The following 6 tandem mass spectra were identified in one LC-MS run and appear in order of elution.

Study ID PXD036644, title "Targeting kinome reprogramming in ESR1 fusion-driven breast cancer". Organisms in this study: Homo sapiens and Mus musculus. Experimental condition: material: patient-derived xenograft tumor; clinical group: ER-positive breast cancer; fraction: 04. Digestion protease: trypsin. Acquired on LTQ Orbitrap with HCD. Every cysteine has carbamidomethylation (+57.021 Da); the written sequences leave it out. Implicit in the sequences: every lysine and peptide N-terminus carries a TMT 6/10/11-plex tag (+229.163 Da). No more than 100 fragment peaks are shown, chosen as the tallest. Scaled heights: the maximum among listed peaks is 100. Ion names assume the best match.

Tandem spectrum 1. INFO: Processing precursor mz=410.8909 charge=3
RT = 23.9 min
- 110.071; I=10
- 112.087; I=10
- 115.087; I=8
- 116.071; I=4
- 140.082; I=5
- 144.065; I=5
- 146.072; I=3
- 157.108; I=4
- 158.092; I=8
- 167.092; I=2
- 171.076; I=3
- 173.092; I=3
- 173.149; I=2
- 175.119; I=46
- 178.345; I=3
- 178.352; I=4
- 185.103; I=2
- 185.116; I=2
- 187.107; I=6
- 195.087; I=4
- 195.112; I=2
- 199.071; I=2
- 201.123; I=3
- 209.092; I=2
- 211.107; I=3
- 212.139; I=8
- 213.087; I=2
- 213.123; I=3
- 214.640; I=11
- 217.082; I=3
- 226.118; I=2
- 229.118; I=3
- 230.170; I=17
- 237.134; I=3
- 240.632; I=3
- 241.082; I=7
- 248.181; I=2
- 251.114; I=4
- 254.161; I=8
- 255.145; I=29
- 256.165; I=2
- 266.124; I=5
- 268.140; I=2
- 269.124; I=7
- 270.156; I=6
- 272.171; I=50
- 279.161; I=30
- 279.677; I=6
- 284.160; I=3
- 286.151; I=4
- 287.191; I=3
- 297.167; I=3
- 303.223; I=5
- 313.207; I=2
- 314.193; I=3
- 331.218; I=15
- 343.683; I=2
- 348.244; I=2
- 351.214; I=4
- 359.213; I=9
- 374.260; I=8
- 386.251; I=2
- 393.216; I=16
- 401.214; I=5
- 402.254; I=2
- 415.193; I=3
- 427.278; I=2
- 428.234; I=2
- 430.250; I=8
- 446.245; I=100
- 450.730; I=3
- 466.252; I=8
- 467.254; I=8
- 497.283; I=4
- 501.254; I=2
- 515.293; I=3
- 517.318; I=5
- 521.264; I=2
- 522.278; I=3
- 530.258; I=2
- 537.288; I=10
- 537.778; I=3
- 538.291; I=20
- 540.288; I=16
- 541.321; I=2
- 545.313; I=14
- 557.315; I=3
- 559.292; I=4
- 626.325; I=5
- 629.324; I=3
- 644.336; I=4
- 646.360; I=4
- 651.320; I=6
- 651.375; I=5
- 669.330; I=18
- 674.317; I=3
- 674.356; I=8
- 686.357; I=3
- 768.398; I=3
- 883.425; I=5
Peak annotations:
446.245 → b(2)
272.171 → y(2)
175.119 → y(1)
279.161 → y(4)^2
255.145 → y(2)-NH3
669.330 → y(5)-NH3
230.170 → tag ion
540.288 → y(4)-NH3
393.216 → y(6)^2
331.218 → b(1)
545.313 → b(3)
214.640 → y(3)^2
112.087 → Imm-R-NH3
158.092 → y(1)-NH3
254.161 → y(2)-H2O
674.356 → b(4)
270.156 → y(4)-H2O^2
517.318 → a(3)
883.425 → y(7)-NH3
303.223 → a(1)
646.360 → a(4)
286.151 → internal ER
157.108 → y(1)-H2O
557.315 → y(4)
768.398 → y(6)-NH3
201.123 → internal VE-CO
686.357 → y(5)
450.730 → y(7)^2
211.107 → internal VE-H2O
415.193 → internal EER
229.118 → internal VE
343.683 → y(5)^2
428.234 → b(2)-H2O
268.140 → internal ER-H2O
Match: TDVEERPR (confidence 99%)
Matched intensity: 62% | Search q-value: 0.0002

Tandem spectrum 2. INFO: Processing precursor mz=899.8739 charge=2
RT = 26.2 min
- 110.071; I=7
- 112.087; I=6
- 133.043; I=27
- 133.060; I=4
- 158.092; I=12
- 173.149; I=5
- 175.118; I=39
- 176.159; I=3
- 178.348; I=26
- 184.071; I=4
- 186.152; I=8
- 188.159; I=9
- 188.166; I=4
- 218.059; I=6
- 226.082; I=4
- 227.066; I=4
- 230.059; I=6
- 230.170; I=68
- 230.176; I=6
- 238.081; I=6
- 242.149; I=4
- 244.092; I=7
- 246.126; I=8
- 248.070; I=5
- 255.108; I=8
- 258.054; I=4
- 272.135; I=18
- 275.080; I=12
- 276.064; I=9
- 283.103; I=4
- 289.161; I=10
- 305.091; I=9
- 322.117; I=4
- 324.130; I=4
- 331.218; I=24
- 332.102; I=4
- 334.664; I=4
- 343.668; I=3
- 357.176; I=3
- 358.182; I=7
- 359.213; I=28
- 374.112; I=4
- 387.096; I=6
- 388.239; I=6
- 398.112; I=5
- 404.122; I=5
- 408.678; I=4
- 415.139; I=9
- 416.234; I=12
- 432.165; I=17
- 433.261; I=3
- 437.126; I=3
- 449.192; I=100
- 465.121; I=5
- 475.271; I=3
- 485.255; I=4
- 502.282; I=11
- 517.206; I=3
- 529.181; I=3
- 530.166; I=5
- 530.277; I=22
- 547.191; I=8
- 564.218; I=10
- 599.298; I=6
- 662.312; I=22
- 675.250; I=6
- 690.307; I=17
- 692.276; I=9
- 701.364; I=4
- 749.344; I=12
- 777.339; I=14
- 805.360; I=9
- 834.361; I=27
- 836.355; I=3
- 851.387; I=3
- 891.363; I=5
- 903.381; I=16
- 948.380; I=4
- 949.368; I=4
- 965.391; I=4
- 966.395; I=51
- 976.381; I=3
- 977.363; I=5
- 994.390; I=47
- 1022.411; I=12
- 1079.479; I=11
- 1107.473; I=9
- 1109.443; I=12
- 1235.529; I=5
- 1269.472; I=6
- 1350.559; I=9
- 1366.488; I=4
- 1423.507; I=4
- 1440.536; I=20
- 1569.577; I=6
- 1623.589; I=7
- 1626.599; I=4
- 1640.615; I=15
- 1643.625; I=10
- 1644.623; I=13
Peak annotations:
449.192 → y(3)
230.170 → tag ion
966.395 → a(7)
994.390 → b(7)
175.118 → y(1)
359.213 → b(1)
834.361 → b(6)
133.043 → Imm-C(cam)
331.218 → a(1)
662.312 → a(4)
530.277 → b(3)
1440.536 → y(12)
272.135 → y(2)-NH3
690.307 → b(4)
432.165 → y(3)-NH3
777.339 → b(5)
275.080 → internal NC
416.234 → b(2)
1109.443 → y(9)
749.344 → a(5)
1022.411 → y(8)
158.092 → y(1)-NH3
1079.479 → a(8)
502.282 → a(3)
564.218 → y(4)
289.161 → y(2)
305.091 → internal CSG
1350.559 → b(10)
692.276 → y(5)
1107.473 → b(8)
805.360 → y(6)
276.064 → internal DC
547.191 → y(4)-NH3
244.092 → internal QD
1269.472 → y(10)
112.087 → Imm-R-NH3
675.250 → y(5)-NH3
230.059 → internal CS-H2O
388.239 → a(2)
218.059 → internal GC
404.122 → internal QDC
891.363 → precursor-NH3^2
465.121 → internal CSGC
248.070 → internal CS
977.363 → b(7)-NH3
1235.529 → b(9)
965.391 → y(7)
1366.488 → y(11)-NH3
332.102 → internal GNC
1423.507 → y(12)-NH3
242.149 → internal IQ
357.176 → internal IQD
517.206 → internal CIQD
976.381 → b(7)-H2O
Match: EGNCSGCIQDCNR (confidence 99%)
Matched intensity: 75% | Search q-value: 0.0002

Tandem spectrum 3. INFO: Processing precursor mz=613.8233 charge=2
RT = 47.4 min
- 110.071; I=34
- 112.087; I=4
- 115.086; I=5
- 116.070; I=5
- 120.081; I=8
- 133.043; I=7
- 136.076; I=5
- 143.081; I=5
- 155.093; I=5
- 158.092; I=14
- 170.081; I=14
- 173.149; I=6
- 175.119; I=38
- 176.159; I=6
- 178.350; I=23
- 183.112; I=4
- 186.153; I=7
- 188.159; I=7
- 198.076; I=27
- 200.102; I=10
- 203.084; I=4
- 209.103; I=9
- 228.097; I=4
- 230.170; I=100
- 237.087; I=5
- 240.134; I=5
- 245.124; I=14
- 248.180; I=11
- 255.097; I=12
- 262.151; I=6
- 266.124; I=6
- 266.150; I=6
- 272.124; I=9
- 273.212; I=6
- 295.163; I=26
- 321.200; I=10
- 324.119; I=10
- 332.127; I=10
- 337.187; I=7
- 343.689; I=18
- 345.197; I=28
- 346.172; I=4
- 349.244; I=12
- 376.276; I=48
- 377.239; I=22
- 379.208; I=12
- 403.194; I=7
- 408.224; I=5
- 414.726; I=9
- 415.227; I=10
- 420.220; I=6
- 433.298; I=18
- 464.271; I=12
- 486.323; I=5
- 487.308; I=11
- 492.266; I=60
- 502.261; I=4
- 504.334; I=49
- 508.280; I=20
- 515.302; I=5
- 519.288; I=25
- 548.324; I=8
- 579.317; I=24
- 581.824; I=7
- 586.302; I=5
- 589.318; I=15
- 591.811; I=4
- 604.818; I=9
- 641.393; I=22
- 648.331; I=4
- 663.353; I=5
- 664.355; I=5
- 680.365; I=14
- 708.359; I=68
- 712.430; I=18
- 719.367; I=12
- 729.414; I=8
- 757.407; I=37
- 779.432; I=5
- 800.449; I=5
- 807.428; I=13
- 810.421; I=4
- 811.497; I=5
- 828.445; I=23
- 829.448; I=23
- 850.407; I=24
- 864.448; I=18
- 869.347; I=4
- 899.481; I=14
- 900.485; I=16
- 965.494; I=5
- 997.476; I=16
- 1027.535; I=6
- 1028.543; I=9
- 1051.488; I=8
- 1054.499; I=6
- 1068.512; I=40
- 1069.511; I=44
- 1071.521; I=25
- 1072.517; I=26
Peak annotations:
230.170 → tag ion
708.359 → b(4)
175.119 → y(1)
519.288 → y(5)
579.317 → b(3)
850.407 → y(8)
377.239 → b(1)
508.280 → b(2)
864.448 → b(6)
245.124 → y(2)-NH3
680.365 → a(4)
158.092 → y(1)-NH3
807.428 → b(5)
349.244 → a(1)
719.367 → y(7)
332.127 → internal MAE
604.818 → precursor-H2O^2
120.081 → Imm-F
403.194 → y(4)-NH3
262.151 → y(2)
420.220 → y(4)
965.494 → b(7)
779.432 → a(5)
112.087 → Imm-R-NH3
502.261 → y(5)-NH3
648.331 → y(6)
346.172 → y(3)-NH3
Match: FMAEVGTSR (confidence 99%)
Matched intensity: 33% | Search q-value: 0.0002

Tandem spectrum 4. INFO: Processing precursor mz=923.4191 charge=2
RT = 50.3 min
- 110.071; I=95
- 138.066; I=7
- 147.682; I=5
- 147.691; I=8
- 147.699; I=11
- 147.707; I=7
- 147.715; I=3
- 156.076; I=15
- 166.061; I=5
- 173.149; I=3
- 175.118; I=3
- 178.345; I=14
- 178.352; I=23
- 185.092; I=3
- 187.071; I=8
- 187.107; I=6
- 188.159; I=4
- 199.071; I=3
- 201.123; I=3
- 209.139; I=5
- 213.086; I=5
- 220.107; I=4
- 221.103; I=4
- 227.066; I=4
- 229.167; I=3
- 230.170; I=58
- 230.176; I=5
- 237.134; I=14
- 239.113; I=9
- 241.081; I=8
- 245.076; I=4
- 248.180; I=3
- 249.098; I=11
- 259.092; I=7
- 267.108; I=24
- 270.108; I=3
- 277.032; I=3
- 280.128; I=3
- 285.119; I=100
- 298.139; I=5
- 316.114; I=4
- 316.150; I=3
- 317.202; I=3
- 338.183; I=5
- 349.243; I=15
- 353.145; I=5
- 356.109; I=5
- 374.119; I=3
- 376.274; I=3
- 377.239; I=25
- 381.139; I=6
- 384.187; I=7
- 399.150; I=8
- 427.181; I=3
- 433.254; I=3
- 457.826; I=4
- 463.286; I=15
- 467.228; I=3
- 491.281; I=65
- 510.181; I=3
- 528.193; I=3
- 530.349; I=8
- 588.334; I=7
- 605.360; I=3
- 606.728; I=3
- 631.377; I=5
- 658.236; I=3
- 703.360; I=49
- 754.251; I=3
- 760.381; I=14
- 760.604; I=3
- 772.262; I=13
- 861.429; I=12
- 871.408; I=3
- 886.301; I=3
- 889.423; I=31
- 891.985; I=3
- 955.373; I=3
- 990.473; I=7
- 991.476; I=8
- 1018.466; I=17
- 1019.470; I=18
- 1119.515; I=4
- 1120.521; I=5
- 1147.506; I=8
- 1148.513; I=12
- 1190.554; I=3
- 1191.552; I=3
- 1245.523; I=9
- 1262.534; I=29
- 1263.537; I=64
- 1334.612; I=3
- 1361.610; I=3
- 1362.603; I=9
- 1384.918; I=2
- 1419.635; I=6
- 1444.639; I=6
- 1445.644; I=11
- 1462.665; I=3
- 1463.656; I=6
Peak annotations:
285.119 → y(2)
110.071 → Imm-H
491.281 → b(2)
230.170 → tag ion
703.360 → b(4)
889.423 → b(6)
1262.534 → b(9)
377.239 → b(1)
267.108 → y(2)-H2O
1019.470 → b(7) iso1
1018.466 → b(7)
463.286 → a(2)
349.243 → a(1)
760.381 → b(5)
237.134 → internal VH
861.429 → a(6)
187.071 → internal GE
241.081 → internal EE-H2O
1147.506 → b(8)
399.150 → internal PDGE
991.476 → a(7) iso1
588.334 → b(3)
990.473 → a(7)
384.187 → y(3)
259.092 → internal EE
1444.639 → b(11)-H2O
209.139 → internal VH-CO
213.086 → internal PD
338.183 → internal TVH
298.139 → internal DVT-H2O
356.109 → internal EED-H2O
1120.521 → a(8) iso1
245.076 → internal ED
316.114 → internal GEE
1119.515 → a(8)
227.066 → internal ED-H2O
316.150 → internal DVT
528.193 → internal PDGEE
374.119 → internal EED
201.123 → internal VT
1361.610 → b(10)
871.408 → b(6)-H2O
467.228 → y(4)-H2O
270.108 → internal PDG
185.092 → internal PD-CO
Match: FNPDGEEEDVTVHE (confidence 99%)
Matched intensity: 66% | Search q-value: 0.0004

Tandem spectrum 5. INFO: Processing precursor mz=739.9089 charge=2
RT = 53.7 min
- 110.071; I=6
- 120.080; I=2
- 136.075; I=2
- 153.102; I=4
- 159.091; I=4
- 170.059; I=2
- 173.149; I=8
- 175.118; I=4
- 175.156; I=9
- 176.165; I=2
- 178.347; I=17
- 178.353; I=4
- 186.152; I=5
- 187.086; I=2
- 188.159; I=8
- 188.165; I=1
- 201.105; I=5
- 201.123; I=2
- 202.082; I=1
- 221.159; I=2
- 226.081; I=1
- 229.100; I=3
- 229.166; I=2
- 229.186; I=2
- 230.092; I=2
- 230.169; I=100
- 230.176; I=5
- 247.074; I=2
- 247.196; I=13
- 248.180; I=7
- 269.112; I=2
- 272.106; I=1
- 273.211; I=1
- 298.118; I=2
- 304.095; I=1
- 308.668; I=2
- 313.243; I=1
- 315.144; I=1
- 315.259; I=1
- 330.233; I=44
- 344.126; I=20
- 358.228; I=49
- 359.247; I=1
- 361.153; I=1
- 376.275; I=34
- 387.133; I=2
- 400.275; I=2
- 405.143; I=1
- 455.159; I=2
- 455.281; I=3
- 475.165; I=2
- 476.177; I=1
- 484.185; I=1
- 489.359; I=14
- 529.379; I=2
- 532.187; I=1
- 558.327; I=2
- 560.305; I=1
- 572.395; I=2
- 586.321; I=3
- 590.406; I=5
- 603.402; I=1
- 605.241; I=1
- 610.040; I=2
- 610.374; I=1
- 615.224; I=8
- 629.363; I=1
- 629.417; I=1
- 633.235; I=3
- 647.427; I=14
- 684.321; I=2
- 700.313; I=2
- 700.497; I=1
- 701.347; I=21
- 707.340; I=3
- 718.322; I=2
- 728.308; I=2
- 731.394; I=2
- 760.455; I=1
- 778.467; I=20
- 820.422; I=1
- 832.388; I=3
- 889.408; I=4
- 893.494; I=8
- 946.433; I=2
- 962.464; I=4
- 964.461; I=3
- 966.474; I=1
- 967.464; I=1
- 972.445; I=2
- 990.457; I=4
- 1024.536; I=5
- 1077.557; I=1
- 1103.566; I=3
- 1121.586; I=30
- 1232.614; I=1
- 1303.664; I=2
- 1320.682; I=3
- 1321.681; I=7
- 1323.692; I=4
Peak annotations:
230.169 → tag ion
358.228 → b(1)
330.233 → a(1)
376.275 → y(1)
1121.586 → y(8)
701.347 → b(4)
778.467 → y(5)
344.126 → internal PMD
489.359 → y(2)
647.427 → y(4)
893.494 → y(6)
1024.536 → y(7)
590.406 → y(3)
201.105 → internal PM-CO
990.457 → b(7)
889.408 → b(6)
962.464 → a(7)
633.235 → internal PMDMGT
229.100 → internal PM
455.281 → b(2)
832.388 → b(5)
586.321 → b(3)
684.321 → b(4)-NH3
247.074 → internal MD
972.445 → b(7)-H2O
558.327 → a(3)
475.165 → internal PMDM
731.394 → precursor-NH3^2
572.395 → y(3)-H2O
629.417 → y(4)-H2O
532.187 → internal PMDMG
304.095 → internal DMG
760.455 → y(5)-H2O
359.247 → y(1)-NH3
405.143 → internal DMGT
Match: QPMDMGTIK (confidence 99%)
Matched intensity: 68% | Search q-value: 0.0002

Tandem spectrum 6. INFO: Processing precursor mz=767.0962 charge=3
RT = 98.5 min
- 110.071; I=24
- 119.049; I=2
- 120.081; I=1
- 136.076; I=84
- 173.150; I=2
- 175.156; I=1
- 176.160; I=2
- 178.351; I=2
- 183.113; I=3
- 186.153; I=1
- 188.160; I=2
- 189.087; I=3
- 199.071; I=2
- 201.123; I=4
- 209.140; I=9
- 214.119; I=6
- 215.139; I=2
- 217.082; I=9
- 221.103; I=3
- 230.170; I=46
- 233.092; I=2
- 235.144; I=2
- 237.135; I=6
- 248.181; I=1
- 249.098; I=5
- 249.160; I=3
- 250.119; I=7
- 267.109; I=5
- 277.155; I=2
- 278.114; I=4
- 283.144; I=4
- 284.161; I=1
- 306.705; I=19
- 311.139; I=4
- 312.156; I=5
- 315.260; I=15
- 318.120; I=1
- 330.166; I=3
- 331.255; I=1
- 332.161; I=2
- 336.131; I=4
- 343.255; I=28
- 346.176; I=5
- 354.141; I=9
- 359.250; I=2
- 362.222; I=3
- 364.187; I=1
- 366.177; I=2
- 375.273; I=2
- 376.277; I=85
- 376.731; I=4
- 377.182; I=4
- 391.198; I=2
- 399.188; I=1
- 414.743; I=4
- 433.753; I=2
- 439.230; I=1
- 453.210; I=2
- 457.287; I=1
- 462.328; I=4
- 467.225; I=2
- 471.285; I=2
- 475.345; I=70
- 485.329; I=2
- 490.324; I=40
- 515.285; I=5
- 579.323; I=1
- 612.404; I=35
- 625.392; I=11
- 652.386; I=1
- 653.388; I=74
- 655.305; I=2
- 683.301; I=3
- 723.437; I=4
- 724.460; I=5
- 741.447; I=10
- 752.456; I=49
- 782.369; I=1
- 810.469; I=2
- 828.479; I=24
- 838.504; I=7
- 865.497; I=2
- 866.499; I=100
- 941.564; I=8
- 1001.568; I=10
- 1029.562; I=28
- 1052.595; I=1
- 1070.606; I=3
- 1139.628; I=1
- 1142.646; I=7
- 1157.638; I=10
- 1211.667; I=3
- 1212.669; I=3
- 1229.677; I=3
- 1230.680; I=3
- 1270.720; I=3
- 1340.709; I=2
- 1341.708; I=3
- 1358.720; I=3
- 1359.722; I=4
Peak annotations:
866.499 → b(5)
376.277 → y(1)
136.076 → Imm-Y
653.388 → b(3)
475.345 → y(2)
752.456 → b(4)
230.170 → tag ion
490.324 → b(2)
612.404 → y(3)
1029.562 → b(6)
343.255 → b(1)
110.071 → Imm-H
828.479 → y(5)
306.705 → y(3)^2
315.260 → a(1)
625.392 → a(3)
741.447 → y(4)
1157.638 → y(8)
1001.568 → a(6)
354.141 → internal SEH
209.140 → internal HV-CO
217.082 → internal SE
941.564 → y(6)
250.119 → internal NY-CO
1142.646 → b(7)
838.504 → a(5)
214.119 → internal VN
237.135 → internal HV
346.176 → internal YLS-H2O
724.460 → a(4)
249.098 → internal EH-H2O
267.109 → internal EH
312.156 → internal LSE-H2O
283.144 → internal FY-CO
278.114 → internal NY
377.182 → internal YVN
723.437 → y(4)-H2O
311.139 → internal FY
462.328 → a(2)
201.123 → internal LS
414.743 → y(5)^2
336.131 → internal SEH-H2O
1359.722 → b(9) iso1
1230.680 → b(8) iso1
1229.677 → b(8)
1070.606 → y(7)
330.166 → internal LSE
1212.669 → b(8)-H2O iso1
189.087 → internal SE-CO
1211.667 → b(8)-H2O
249.160 → internal YL-CO
1358.720 → b(9)
1341.708 → b(9)-H2O iso1
183.113 → internal LS-H2O
362.222 → y(4)-H2O^2
1270.720 → y(9)
199.071 → internal SE-H2O
391.198 → internal NYL
810.469 → y(5)-H2O
471.285 → y(6)^2
453.210 → internal SEHV
467.225 → internal LSEH
277.155 → internal YL
1340.709 → b(9)-H2O
359.250 → y(1)-NH3
366.177 → internal EHV
1052.595 → y(7)-H2O
1139.628 → y(8)-H2O
120.081 → Imm-F
579.323 → y(8)^2
364.187 → internal YLS
Match: IFYVNYLSELSEHVK (confidence 99%)
Matched intensity: 94% | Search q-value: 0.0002